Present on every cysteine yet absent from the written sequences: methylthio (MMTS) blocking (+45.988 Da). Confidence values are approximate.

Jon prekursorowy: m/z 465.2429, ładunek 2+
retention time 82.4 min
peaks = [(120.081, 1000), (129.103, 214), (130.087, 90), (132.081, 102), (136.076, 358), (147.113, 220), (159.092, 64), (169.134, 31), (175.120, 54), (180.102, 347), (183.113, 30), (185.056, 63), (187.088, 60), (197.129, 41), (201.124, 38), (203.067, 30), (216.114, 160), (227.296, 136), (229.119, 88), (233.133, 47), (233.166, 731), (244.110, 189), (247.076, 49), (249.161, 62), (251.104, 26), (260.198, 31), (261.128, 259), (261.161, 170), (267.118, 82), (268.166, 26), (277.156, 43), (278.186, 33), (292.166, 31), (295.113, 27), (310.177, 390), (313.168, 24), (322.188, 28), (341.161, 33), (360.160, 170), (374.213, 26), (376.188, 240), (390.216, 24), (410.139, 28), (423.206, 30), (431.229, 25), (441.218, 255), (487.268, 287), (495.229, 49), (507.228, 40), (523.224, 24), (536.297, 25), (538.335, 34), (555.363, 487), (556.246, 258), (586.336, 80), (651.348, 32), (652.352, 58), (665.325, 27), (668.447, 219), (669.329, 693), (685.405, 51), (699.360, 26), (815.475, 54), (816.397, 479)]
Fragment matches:
* 147.113 = y1 +K
* 310.177 = y2 +Y
* 441.218 = y3 +M
* 556.246 = y4 +D
* 669.329 = y5 +L
* 816.397 = y6 +F
* 261.161 = b2 +LF
* 129.103 = y1-H2O
* 130.087 = y1-NH3
* 292.166 = y2-H2O
* 423.206 = y3-H2O
* 233.166 = a2
* 201.124 = internal LD-CO
* 229.119 = internal LD
* 247.076 = internal DM
* 267.118 = internal MY-CO
* 295.113 = internal MY
* 360.160 = internal LDM
* 376.188 = internal FLD
* 410.139 = internal DMY
* 507.228 = internal FLDM
* 523.224 = internal LDMY
* 120.081 = immonium F
* 136.076 = immonium Y
Peptide: LFLDMYK
Match probability: 99%
Formula: C45H68N8O11S
Calculated mass: 928.4728 Da
Precursor mass error: -1.7 ppm
Matched intensity: 62%
Bond coverage: 6 of 6
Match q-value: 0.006
Measured neutral mass: 928.471 Da
Residues the ladder does not order: none

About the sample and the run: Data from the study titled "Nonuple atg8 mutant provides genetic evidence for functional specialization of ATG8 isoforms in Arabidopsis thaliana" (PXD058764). organism=Arabidopsis thaliana. Sample details: strain: Col-0; material: seedlings, 7-day-old; extract: streptavidin pull-down of biotinylated proteins, on-bead trypsin digest. The peptides come from proteins digested with trypsin. Data were collected with HCD fragmentation on Orbitrap Exploris 480.